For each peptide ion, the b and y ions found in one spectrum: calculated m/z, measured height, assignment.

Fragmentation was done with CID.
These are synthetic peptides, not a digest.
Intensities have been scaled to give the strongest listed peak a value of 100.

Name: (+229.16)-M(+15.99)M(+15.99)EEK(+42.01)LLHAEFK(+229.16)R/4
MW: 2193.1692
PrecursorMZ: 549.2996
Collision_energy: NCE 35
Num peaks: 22
339.533 2 y6+++
340.226 3 y3++
377.206 2 b1
414.922 1 y8+++
440.266 5 y5++
471.624 5 y9+++
476.720 3 b5++
508.796 11 y6++
514.638 2 y10+++
524.241 2 b2
533.262 100 b6++
565.338 14 y7++
621.880 9 y8++
653.284 3 b3
658.333 2 b8++
674.026 2 b12+++
679.445 1 y3
706.932 8 y9++
758.373 1 b10++
771.454 2 y10++
782.326 1 b4
952.432 1 b5

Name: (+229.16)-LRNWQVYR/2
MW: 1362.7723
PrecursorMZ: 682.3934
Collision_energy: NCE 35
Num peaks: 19
338.182 16 y2
343.254 19 b1
400.242 12 b4++
433.219 6 y6++
437.251 12 y3
464.272 47 b5++
499.355 41 b2
511.270 41 y7++
513.806 50 b6++
565.309 25 y4
595.338 75 b7++
613.398 38 b3
751.389 28 y5
799.478 9 b4
865.432 34 y6
927.536 16 b5
1021.533 3 y7
1026.605 28 b6
1189.668 100 b7

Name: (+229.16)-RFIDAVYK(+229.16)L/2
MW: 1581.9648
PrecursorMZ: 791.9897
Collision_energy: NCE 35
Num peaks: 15
386.271 5 b1
489.360 6 y2
533.340 2 b2
646.424 4 b3
652.423 11 y3
726.442 32 b8++
751.492 5 y4
761.451 100 b4
822.529 88 y5
832.488 3 b5
931.556 4 b6
937.556 6 y6
1050.640 3 y7
1094.620 4 b7
1197.708 9 y8

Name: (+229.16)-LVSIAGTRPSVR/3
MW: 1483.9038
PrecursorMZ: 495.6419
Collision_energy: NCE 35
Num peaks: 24
175.119 15 y1
229.640 2 y4++
274.187 1 y2
307.690 1 y5++
343.254 9 b1
358.214 2 y6++
361.219 2 y3
386.725 2 y7++
422.243 3 y8++
442.323 10 b2
458.272 46 y4
478.785 2 y9++
514.327 21 b8++
522.301 6 y10++
529.355 30 b3
562.853 3 b9++
571.836 28 y11++
606.369 12 b10++
614.373 3 y5
642.439 100 b4
655.903 66 b11++
713.476 15 b5
770.497 6 b6
871.545 2 b7

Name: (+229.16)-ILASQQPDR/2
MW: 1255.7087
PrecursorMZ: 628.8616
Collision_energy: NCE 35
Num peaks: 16
290.146 1 y2
322.162 2 y5++
343.254 50 b1
387.199 17 y3
456.338 43 b2
457.738 9 y8++
515.257 10 y4
527.375 39 b3
614.407 23 b4
643.316 3 y5
730.348 34 y6
742.466 21 b5
801.385 47 y7
870.525 75 b6
914.469 100 y8
1082.604 81 b8

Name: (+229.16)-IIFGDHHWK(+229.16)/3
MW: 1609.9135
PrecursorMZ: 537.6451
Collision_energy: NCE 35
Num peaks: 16
343.254 4 b1
350.211 96 y3++
376.276 39 y1
418.740 87 y4++
456.761 12 b6++
504.764 30 y6++
525.290 26 b7++
562.355 100 y2
578.298 2 y7++
603.407 2 b3
618.330 14 b8++
634.841 4 y8++
660.428 2 b4
699.414 12 y3
775.455 80 b5
912.514 30 b6

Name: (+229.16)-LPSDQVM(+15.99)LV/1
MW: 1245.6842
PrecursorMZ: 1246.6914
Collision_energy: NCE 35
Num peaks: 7
527.339 14 b3
642.366 100 b4
770.425 24 b5
869.493 56 b6
904.444 73 y8
1016.528 28 b7
1129.612 71 b8

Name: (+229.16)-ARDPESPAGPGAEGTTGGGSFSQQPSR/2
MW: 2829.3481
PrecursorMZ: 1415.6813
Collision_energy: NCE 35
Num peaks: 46
457.308 5 b2
487.262 1 y4
572.335 90 b3
615.321 1 y5
669.388 1 b4
683.821 1 y14++
702.353 3 y6
798.431 33 b5
849.421 5 y7
860.898 1 y18++
885.463 5 b6
936.453 5 y8
973.454 1 y21++
982.516 3 b7
993.475 2 y9
1050.496 8 y10
1053.553 8 b8
1107.518 5 y11
1108.525 4 b22++
1110.574 13 b9
1130.017 2 y24++
1172.554 4 b23++
1207.627 4 b10
1208.565 5 y12
1236.583 7 b24++
1264.648 3 b11
1265.581 5 y26++
1285.109 1 b25++
1309.613 5 y13
1328.625 9 b26++
1335.685 9 b12
1366.635 100 y14
1464.728 51 b13
1495.677 4 y15
1521.750 3 b14
1566.714 5 y16
1623.736 3 y17
1720.789 14 y18
1723.845 4 b16
1777.810 14 y19
1780.866 6 b17
1837.888 2 b18
1848.847 6 y20
1894.909 4 b19
1945.900 17 y21
1981.941 2 b20

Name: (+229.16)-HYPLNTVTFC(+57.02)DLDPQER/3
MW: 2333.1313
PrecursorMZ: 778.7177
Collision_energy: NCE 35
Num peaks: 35
304.162 1 y2
367.229 3 b1
370.718 2 b4++
427.740 7 b5++
478.264 10 b6++
516.724 3 y8++
527.798 10 b7++
529.273 59 y4
530.292 28 b2
578.322 16 b8++
590.259 5 y9++
627.345 2 b3
640.782 5 y10++
644.300 31 y5
651.856 4 b9++
690.317 4 y11++
731.871 20 b10++
740.429 10 b4
757.384 40 y6
789.385 26 b11++
845.927 46 b12++
854.472 6 b5
872.411 18 y7
903.440 100 b13++
955.520 3 b6
984.462 2 y16++
1015.996 5 b15++
1032.442 22 y8
1054.588 14 b7
1080.517 12 b16++
1155.636 4 b8
1179.510 10 y9
1280.558 17 y10
1302.704 2 b9
1379.626 1 y11